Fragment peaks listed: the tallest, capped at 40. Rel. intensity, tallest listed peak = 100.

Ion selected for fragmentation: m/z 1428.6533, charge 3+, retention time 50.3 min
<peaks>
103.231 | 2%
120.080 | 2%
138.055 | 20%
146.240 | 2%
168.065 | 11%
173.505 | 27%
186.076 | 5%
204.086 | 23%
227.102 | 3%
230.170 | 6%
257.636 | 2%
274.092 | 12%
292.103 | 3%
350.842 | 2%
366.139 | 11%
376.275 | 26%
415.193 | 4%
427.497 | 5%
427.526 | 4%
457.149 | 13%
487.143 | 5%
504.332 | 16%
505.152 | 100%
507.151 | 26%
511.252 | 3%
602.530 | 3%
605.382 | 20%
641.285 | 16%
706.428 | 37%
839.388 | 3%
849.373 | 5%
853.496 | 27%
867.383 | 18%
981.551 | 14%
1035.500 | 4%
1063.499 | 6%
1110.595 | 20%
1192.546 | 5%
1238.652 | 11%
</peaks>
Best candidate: EREPEPEPVEANSEESDSVFSENTEDLQEQFTTQK[TMT6plex] (fairly high)
Chemical formula: C177[13C]4H276N45[15N]O74
Calculated mass: 4282.9352 Da
Error: +0.7 ppm
Source protein: Transport and Golgi organization protein 1 homolog (MIA3, Q5JRA6)
Location: 174-208
Observed mass: 4282.938 Da
Peak annotations: y1 (376.275), y2 (504.332), y3 (605.382), y4 (706.428), y5 (853.496), y6 (981.551), y7 (1110.595), y8 (1238.652), b3 (415.193), b5 (641.285), b7 (867.383), b9 (1063.499), b10 (1192.546), b7-H2O (849.373), a7 (839.388), internal EP (227.102), internal PVEAN (511.252), F immonium (120.080), tag ion (230.170)

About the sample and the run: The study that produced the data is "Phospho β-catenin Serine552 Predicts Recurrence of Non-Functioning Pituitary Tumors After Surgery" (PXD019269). The biological source of the sample is Homo sapiens. Sample details: material: pituitary tumour tissue; clinical group: non-functioning pituitary tumour; extract: TiO2 phosphopeptide enrichment; tmt channels: non-invasive/non-recurrent (126), invasive (127, 129), recurrent (130); fraction: bRPLC fraction 11. The proteins had been digested by trypsin. The peptide ions were fragmented by HCD; the mass spectrometer was LTQ Orbitrap.